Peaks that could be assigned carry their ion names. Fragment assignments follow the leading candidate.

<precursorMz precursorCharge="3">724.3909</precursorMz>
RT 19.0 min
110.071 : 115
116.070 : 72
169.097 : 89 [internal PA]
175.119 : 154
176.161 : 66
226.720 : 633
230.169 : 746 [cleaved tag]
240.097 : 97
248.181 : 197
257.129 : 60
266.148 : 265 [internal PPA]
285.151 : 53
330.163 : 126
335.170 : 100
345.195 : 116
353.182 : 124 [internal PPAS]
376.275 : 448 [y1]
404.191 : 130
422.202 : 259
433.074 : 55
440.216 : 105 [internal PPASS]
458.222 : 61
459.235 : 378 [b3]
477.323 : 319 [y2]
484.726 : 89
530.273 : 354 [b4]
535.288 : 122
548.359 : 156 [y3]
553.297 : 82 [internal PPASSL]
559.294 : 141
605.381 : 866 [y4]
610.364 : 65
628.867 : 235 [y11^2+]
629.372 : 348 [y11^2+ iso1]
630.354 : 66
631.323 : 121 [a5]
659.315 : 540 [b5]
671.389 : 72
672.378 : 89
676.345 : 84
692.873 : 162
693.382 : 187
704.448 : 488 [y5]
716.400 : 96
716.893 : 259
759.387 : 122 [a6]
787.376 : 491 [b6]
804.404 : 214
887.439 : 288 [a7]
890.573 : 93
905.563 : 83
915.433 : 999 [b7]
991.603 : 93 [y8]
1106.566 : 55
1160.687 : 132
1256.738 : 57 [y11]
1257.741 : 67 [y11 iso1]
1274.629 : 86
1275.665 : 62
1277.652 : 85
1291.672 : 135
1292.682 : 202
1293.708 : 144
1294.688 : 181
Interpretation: (+229.16)-GGDAEQQPPASSLVGATK(+229.16)
Posterior probability: 99%
PTMs: a TMT 6/10/11-plex tag on the N-terminus and a TMT 6/10/11-plex tag on K18; Formula: C87[13C]8H157N23[15N]2O32; Precursor mass error: -5.8 ppm; Share of listed intensity explained: 60%; Backbone bonds with an ion: 11 of 17; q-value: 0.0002; Neutral mass: 2170.151 Da; Order not fixed by the main ion series: G1-D3, P8-A10, S11-L13

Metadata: The sample was prepared from Arabidopsis thaliana. Experimental condition: material: whole seedlings. Digestion protease: trypsin. The instrument was Q Exactive, and the fragmentation method was HCD.